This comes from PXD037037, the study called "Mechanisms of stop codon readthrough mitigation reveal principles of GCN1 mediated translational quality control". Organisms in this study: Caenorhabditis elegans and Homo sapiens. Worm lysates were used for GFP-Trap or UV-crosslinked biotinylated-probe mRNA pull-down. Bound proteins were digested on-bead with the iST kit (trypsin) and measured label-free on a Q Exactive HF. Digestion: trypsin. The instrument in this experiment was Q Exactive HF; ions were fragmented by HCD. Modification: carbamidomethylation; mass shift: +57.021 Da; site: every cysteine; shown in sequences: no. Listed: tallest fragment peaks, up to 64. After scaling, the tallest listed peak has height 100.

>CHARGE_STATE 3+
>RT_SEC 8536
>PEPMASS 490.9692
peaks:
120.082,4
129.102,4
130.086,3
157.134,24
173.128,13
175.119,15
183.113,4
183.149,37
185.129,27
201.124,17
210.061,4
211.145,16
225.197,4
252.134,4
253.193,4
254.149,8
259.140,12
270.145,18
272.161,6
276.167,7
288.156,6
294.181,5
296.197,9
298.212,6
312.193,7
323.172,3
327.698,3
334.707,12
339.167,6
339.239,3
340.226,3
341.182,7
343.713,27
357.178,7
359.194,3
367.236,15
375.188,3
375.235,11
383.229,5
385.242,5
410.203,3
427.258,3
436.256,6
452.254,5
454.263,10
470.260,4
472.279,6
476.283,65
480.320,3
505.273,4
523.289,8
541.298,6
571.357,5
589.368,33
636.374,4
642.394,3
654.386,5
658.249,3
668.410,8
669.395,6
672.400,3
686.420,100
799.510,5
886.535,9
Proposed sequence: LALSSLSLPLTVTR
ID confidence: 0.99
Calculated monoisotopic mass: 1469.8817 Da
Error: +2.7 ppm
Bond coverage: 12 of 13
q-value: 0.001
Protein's organism: Caenorhabditis elegans
Measured neutral mass: 1469.886 Da
Stretches of unproven order: L1-A2
Annotated peaks:
| m/z | ion |
|---|---|
| 157.134 | a2 |
| 173.128 | int. LS-CO |
| 175.119 | y1 |
| 183.113 | int. LS-H2O |
| 183.149 | int. LP-CO |
| 185.129 | b2 |
| 201.124 | int. LS |
| 211.145 | int. LP |
| 254.149 | int. ALS-H2O |
| 259.140 | y2-NH3 |
| 270.145 | int. LSS-H2O |
| 272.161 | int. ALS |
| 276.167 | y2 |
| 288.156 | int. LSS |
| 294.181 | int. PLT-H2O |
| 298.212 | b3 |
| 312.193 | int. PLT |
| 334.707 | y6-H2O++ |
| 343.713 | y6++ |
| 359.194 | int. ALSS |
| 367.236 | b4-H2O |
| 375.188 | int. SSLS |
| 375.235 | y3 |
| 385.242 | b4 |
| 454.263 | b5-H2O |
| 472.279 | b5 |
| 476.283 | y4 |
| 571.357 | y5-H2O |
| 589.368 | y5 |
| 654.386 | b7-H2O |
| 668.410 | y6-H2O |
| 669.395 | y6-NH3 |
| 672.400 | b7 |
| 686.420 | y6 |
| 799.510 | y7 |
| 886.535 | y8 |